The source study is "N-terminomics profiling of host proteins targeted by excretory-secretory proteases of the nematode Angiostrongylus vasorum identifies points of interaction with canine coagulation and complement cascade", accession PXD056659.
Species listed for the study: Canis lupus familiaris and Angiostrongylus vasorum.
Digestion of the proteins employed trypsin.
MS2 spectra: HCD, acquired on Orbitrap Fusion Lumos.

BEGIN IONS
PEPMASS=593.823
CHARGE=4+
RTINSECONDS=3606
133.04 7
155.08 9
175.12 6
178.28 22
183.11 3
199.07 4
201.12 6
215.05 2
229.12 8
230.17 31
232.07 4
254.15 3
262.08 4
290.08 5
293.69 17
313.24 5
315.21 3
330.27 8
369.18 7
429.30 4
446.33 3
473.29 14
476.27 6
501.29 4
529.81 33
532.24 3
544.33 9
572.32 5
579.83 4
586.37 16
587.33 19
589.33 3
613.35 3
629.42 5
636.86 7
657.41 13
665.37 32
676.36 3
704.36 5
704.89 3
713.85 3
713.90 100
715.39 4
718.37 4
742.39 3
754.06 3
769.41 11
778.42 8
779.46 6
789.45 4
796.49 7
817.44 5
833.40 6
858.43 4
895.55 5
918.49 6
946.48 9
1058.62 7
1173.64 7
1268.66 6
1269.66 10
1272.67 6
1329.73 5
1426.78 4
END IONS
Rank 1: LDK[+229.1629]AC[+57.0215]EPGVDYVYK[+229.1629]TR [0.99]
Elemental formula: C100[13C]8H172N24[15N]2O31S
Calculated mass: 2371.2612 Da
Intensity explained: 82%
Bonds covered: 12 of 15
Peaks accounted for:
- y1, 175.12
- y4, 796.49
- y5, 895.55
- y6, 1058.62
- y6^2, 529.81
- y7, 1173.64
- y7^2, 587.33
- y8^2, 636.86
- y9, 1329.73
- y9^2, 665.37
- y10, 1426.78
- y10^2, 713.90
- y10^3, 476.27
- y11^2, 778.42
- y12^2, 858.43
- y14^3, 715.39
- b2, 229.12
- b3, 586.37
- b3^2, 293.69
- b4, 657.41
- b5, 817.44
- b6, 946.48
- y4-NH3, 779.46
- y10-H2O^2, 704.89
- y11-H2O^2, 769.41
- a2, 201.12
- a4, 629.42
- a5, 789.45
- a6, 918.49
- PG internal, 155.08
- AC[+57.0215] internal, 232.07
- PGV internal, 254.15
- C[+57.0215]E-CO internal, 262.08
- C[+57.0215]E internal, 290.08
- PGVD internal, 369.18
- K[+229.1629]A internal, 429.30
- DK[+229.1629] internal, 473.29
- PGVDY internal, 532.24
- DK[+229.1629]A internal, 544.33
- K[+229.1629]AC[+57.0215] internal, 589.33
- DK[+229.1629]AC[+57.0215] internal, 704.36
- K[+229.1629]AC[+57.0215]E internal, 718.37
- imm C(cam), 133.04
- intact tag, 230.17